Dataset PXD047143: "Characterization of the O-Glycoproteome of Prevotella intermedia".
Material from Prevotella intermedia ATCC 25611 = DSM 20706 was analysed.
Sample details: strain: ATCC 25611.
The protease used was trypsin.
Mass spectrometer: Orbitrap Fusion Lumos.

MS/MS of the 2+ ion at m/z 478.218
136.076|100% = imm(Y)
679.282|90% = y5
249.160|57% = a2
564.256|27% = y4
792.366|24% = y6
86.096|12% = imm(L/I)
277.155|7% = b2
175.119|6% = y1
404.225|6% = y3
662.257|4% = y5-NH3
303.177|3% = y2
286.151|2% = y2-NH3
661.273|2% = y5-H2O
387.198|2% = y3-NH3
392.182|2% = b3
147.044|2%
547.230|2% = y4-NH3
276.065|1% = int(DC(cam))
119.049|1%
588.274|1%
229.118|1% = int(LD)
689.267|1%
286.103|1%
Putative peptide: YLDC(cam)TQR, high, 99%
Modifications: carbamidomethylation on C4
Monoisotopic mass: 954.4229 Da
Explained intensity: 98%